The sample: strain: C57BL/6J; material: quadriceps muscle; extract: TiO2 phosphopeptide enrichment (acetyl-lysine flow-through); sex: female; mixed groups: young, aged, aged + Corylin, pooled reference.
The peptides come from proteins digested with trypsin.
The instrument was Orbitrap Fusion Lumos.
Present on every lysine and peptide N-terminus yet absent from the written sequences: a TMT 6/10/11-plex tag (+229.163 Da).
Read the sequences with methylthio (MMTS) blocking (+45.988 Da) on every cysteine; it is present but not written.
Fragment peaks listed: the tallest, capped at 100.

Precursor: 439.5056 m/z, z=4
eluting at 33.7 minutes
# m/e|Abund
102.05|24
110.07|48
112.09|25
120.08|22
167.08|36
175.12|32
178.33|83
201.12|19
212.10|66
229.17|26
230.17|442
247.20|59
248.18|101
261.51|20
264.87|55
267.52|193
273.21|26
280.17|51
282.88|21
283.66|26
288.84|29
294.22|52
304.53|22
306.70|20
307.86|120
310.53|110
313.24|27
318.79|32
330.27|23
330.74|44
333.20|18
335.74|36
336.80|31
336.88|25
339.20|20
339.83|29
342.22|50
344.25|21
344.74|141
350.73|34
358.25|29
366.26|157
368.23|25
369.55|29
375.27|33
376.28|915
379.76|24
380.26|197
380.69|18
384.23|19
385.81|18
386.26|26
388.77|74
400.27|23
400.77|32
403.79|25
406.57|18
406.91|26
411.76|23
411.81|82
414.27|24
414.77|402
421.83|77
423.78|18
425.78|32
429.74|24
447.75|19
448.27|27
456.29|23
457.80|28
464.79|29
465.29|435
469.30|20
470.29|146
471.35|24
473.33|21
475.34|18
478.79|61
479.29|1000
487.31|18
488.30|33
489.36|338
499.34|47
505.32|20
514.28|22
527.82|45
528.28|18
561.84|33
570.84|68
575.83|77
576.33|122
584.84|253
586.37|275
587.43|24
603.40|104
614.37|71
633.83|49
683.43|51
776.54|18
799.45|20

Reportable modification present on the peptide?
Yes, this peptide has phosphorylation on S4.

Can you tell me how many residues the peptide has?
9 residues long.

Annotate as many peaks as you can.
376.28 = y1+ +K, 489.36 = y2+ +L, 603.40 = y3+ +N, 350.73 = y4++ +P, 587.43 = b1+ +K, 294.22 = b1++, 344.74 = b2++ +T, 380.26 = b3++ +A, 528.28 = b5++ +S[Phospho]E, 633.83 = b7++ +PN, 471.35 = y2-H2O+, 586.37 = y3-NH3+, 683.43 = y4-NH3+, 342.22 = y4-NH3++, 335.74 = b2-H2O++, 414.77 = b4-H3PO4++, 479.29 = b5-H3PO4++, 527.82 = b6-H3PO4++, 584.84 = b7-H3PO4++, 212.10 = internal PN, 102.05 = imm E, 230.17 = cleaved tag

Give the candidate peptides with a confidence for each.
1) KTAS[Phospho]EPNLK - 95%

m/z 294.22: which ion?
Assignment for m/z 294.22: b1++, i.e. the first residue (K), charge 2+.